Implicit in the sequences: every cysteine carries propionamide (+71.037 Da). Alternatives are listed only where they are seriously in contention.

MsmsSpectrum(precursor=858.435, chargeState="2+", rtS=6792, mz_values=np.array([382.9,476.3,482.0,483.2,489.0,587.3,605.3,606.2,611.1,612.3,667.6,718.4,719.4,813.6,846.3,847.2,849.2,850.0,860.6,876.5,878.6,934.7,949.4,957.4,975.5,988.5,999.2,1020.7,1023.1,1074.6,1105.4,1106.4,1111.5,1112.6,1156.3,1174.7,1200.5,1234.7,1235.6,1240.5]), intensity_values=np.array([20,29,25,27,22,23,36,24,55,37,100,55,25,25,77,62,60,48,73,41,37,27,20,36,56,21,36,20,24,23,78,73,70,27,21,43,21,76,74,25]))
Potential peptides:
1. (pyro)-QAAEVEMQKIESELK, probability 99%
Modifications: cyclisation to pyroglutamate on the N-terminus
Chemical formula: C73H122N18O27S
Intensity explained: 45%
Backbone bonds with an ion: 7 of 14
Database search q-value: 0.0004
Protein: Toxic anion resistance protein (CPZ25_000255, A0A4P9C3D2)
Position in protein: 361-375
Protein's organism: Eubacterium maltosivorans
Neutral mass: 1714.855 Da
Peak annotations: 476.3 [y4] | 587.3 [y5-H2O] | 605.3 [y5] | 667.6 [y11(2+)] | 718.4 [y6] | 719.4 [y6 isotope] | 846.3 [y7] | 849.2 [parent-H2O(2+)] | 1105.4 [y9] | 1111.5 [b10] | 1112.6 [b10 isotope] | 1234.7 [y10] | 1235.6 [y10 isotope] | 1240.5 [b11]

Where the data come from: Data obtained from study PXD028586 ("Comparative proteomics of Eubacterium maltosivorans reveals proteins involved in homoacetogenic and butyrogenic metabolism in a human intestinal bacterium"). The sample under study is from Eubacterium maltosivorans. Conditions of this sample: material: cells; time: late exponential phase. The enzyme used for digestion was trypsin. Setup: LTQ Orbitrap, CID. Fragment masses are of low resolution, good to about 0.5 m/z.